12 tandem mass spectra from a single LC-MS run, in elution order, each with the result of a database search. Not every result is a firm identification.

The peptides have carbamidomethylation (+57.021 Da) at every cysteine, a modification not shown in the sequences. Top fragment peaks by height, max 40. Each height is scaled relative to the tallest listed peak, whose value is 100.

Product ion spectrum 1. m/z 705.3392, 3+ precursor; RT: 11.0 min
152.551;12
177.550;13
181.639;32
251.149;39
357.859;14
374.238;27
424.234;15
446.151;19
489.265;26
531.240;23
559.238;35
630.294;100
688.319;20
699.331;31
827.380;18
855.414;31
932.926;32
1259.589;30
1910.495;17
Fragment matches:
630.294 → y11++
251.149 → b2+
699.331 → precursor-H2O+++
855.414 → b7+
1259.589 → y11+
827.380 → b15++
Proposed sequence: LHSHDHKPPVSESSDWQK [tentative, 60%]
Neutral mass: 2112.996 Da

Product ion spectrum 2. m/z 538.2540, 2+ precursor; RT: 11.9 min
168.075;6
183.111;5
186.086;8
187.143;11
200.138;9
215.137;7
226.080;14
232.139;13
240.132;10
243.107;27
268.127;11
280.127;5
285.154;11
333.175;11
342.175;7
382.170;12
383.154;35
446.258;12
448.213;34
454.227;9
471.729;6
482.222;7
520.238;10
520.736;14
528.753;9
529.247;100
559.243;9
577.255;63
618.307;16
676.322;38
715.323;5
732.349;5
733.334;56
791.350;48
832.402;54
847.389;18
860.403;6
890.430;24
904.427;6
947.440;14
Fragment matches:
529.247 → precursor-H2O++
577.255 → y5+
791.350 → y7+
676.322 → y6+
383.154 → b4-NH3+
448.213 → y4+
947.440 → y9+
232.139 → y2+
382.170 → b4-H2O+
268.127 → b3-NH3+
285.154 → b3+
559.243 → y5-H2O+
186.086 → b2+
482.222 → b5-NH3+
168.075 → b2-H2O+
280.127 → y5-H2O++
715.323 → b7+
Proposed sequence: QGVDVESEGR [confident, 99%]
Modifications: none
Matched intensity: 55%
Bond coverage: 8 of 9
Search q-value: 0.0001
Neutral mass: 1074.493 Da
Residues whose order the peaks leave open: G9-R10

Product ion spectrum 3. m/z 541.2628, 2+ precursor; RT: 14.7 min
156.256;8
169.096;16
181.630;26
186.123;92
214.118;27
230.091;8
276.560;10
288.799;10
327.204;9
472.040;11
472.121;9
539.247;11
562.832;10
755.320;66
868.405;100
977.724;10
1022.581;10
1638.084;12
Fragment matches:
868.405 → y8+
186.123 → a2+
755.320 → y7+
214.118 → b2+
539.247 → y5+
327.204 → b3+
Proposed sequence: NVISESSSMK [fairly confident, 90%]
Modifications: none
Matched intensity: 68%
Bond coverage: 3 of 9
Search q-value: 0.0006
Neutral mass: 1080.511 Da
Residues whose order the peaks leave open: N1-V2, S4-E5, S6-K10

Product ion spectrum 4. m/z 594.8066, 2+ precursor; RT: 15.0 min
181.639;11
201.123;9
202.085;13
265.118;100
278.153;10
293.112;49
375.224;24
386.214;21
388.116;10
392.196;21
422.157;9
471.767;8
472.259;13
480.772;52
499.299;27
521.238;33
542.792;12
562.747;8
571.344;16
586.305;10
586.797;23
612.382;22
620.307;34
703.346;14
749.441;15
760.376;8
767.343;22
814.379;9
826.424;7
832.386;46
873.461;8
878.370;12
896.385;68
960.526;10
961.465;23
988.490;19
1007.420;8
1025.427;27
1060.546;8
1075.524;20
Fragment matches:
375.224 → y3+
1075.524 → y10+
988.490 → y9+
571.344 → y5+
201.123 → b2+
873.461 → y8+
Proposed sequence: LSDSNTPVVEK [fairly confident, 90%]
Modifications: none
Matched intensity: 11%
Bond coverage: 5 of 10
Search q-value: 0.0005
Neutral mass: 1187.599 Da
Residues whose order the peaks leave open: S4-T6, P7-V8, V9-K11
Looks chimeric with: NDPNHILPNR, charge 2, m/z 595.31; its peaks: y3+ 386.214, y4+ 499.299, y5+ 612.382, y6+ 749.441

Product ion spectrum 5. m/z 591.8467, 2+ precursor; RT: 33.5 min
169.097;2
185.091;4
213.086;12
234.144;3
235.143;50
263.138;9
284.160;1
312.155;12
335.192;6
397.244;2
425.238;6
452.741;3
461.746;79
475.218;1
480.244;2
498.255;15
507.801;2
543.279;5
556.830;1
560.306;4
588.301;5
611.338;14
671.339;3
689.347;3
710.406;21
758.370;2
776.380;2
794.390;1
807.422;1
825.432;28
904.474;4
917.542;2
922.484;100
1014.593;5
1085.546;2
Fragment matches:
1014.593 → y9+
507.801 → y9++
169.097 → b2+
917.542 → y8+
Proposed sequence: APPPVVYAQLK [tentative, 60%]
Neutral mass: 1181.679 Da

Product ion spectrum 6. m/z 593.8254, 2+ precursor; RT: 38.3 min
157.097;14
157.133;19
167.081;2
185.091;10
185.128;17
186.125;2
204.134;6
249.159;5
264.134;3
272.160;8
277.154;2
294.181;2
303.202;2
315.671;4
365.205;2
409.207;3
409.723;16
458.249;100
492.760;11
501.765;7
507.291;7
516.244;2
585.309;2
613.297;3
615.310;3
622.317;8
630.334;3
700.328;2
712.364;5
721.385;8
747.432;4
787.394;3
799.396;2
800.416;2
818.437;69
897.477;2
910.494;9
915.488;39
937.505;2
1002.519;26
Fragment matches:
910.494 → y8+
249.159 → a2+
747.432 → y7+
585.309 → precursor-NH3++
277.154 → b2+
Proposed sequence: LYYGSTITLR [tentative, 60%]
Neutral mass: 1185.636 Da

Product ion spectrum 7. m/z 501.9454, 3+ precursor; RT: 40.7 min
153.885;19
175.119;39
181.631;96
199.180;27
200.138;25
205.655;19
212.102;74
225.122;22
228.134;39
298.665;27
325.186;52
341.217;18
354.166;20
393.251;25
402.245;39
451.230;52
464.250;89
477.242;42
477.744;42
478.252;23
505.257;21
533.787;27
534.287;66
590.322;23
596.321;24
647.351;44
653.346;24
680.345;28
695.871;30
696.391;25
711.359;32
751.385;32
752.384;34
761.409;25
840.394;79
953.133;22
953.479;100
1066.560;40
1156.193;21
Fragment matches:
953.479 → y8+
464.250 → y12+++
840.394 → y7+
212.102 → PN internal
325.186 → b3+
647.351 → y11++
477.242 → y8++
477.744 → y8++ 13C
1066.560 → y9+
402.245 → y3+
228.134 → NL internal
175.119 → y1+
711.359 → y6+
695.871 → y12++
533.787 → y9++
298.665 → y5++
200.138 → NL-CO internal
596.321 → y5+
590.322 → y10++
341.217 → NLL internal
Proposed sequence: IPNLLLEDGHLNR [confident, 99%]
Modifications: none
Matched intensity: 60%
Bond coverage: 10 of 12
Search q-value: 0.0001
Neutral mass: 1502.814 Da
Residues whose order the peaks leave open: G9-H10, L11-N12

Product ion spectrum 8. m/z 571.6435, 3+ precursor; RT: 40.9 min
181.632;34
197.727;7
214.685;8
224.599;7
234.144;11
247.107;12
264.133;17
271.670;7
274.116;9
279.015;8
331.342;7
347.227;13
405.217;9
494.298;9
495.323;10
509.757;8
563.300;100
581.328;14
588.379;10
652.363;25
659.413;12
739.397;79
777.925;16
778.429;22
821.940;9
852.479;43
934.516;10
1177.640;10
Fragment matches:
778.429 → y15++ 13C
777.925 → y15++
347.227 → y3+
659.413 → y6+
234.144 → y2+
934.516 → y9+
Proposed sequence: ASGIAHEISSTAQLLSK [fairly confident, 90%]
Modifications: none
Matched intensity: 16%
Bond coverage: 5 of 16
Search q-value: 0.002
Neutral mass: 1711.909 Da
Residues whose order the peaks leave open: A1-S2, G3-I8, S9-T11, A12-L14, S16-K17

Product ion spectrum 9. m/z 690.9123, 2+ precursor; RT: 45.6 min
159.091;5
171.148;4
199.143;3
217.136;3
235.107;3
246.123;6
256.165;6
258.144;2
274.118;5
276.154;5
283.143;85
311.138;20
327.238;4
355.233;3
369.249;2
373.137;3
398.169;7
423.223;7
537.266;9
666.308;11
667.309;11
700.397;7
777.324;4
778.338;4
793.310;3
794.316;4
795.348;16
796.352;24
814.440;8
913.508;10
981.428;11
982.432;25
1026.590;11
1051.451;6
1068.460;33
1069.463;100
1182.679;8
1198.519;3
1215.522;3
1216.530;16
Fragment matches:
1026.590 → y9+
913.508 → y8+
1182.679 → y11+
814.440 → y7+
700.397 → y6+
256.165 → b3+
327.238 → a4+
171.148 → a2+
355.233 → b4+
199.143 → b2+
Proposed sequence: VVGVIVNPVSIER [fairly confident, 90%]
Modifications: none
Matched intensity: 12%
Bond coverage: 6 of 12
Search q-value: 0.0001
Neutral mass: 1379.810 Da
Residues whose order the peaks leave open: P8-R13
Looks chimeric with: YFSWEENFEK, charge 2, m/z 689.80; its peaks: y2+ 276.154, b2+ 311.138, b3+ 398.169, y3+ 423.223, y4+ 537.266, y5+ 666.308, y6+ 795.348, y7+ 981.428, y8+ 1068.460, y9+ 1215.522

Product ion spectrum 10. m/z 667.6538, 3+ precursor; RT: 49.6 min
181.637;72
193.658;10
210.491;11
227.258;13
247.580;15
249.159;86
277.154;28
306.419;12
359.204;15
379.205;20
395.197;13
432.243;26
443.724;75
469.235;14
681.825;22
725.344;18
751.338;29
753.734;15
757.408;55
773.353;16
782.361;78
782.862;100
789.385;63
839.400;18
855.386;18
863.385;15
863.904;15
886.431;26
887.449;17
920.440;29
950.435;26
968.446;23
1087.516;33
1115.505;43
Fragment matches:
249.159 → a2+
443.724 → y8++
789.385 → y7+
1115.505 → b9+
1087.516 → a9+
277.154 → b2+
886.431 → y8+
950.435 → b8-H2O+
968.446 → b8+
359.204 → y3+
395.197 → y7++
Proposed sequence: YLRGDEFSFPPGFEPSR [fairly confident, 90%]
Modifications: none
Matched intensity: 40%
Bond coverage: 5 of 16
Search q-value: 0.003
Neutral mass: 1999.940 Da
Residues whose order the peaks leave open: Y1-L2, R3-S8, P11-E14, P15-R17

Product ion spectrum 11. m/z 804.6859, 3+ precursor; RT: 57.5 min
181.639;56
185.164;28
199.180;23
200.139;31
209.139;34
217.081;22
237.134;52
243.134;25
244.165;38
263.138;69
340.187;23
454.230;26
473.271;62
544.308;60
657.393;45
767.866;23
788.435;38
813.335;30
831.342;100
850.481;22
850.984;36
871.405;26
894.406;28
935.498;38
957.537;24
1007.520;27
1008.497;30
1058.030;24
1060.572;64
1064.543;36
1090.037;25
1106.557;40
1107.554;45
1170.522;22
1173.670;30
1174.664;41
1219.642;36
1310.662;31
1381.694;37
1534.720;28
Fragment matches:
831.342 → b7+
813.335 → b7-H2O+
871.405 → b15++
243.134 → y2-H2O+
1170.522 → b10+
Proposed sequence: CGFHETVPLENLSQEYCSEI [tentative, 60%]
Neutral mass: 2411.036 Da

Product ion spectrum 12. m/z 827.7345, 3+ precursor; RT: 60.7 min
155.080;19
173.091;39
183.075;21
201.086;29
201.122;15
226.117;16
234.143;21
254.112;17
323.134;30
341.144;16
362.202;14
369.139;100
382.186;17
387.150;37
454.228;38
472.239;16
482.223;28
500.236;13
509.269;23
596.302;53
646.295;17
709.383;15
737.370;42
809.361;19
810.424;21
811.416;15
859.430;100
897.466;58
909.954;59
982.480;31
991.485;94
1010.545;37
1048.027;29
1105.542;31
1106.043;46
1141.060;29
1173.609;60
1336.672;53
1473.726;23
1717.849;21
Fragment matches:
859.430 → y14++
369.139 → b4-H2O+
991.485 → y16++
1173.609 → y10+
909.954 → y15++
897.466 → y8+
1336.672 → y11+
596.302 → y5+
1106.043 → y18++ 13C
737.370 → y12++
173.091 → a2+
1010.545 → y9+
387.150 → b4+
982.480 → y16-H2O++
1105.542 → y18++
1048.027 → y17++
201.086 → b2+
1141.060 → y19++
482.223 → b5-H2O+
509.269 → y4+
1473.726 → y12+
810.424 → y7+
1717.849 → y14+
183.075 → b2-H2O+
234.143 → y2+
382.186 → PFH internal
254.112 → b3-H2O+
472.239 → a5+
709.383 → y6+
201.122 → LS internal
362.202 → y3+
500.236 → b5+
Proposed sequence: EAADIYTPFHYYLSTISFQSK [confident, 99%]
Modifications: none
Matched intensity: 88%
Bond coverage: 17 of 20
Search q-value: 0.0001
Neutral mass: 2480.182 Da
Residues whose order the peaks leave open: E1-A2, P8-F9, S20-K21

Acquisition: Species: Saccharomyces cerevisiae. Vacuole isolation from stationary-phase cells; digestion with the Preomics iST kit; label-free DDA on an Orbitrap Eclipse with FAIMS (-45/-65 V); Proteome Discoverer search against UniProt yeast, 1% FDR. Experimental condition: strain: BY4741; material: isolated vacuoles; genotype: vps35 deletion; time: stationary phase. Proteolysis was carried out with trypsin. Mass spectrometer Orbitrap Eclipse, fragmentation HCD.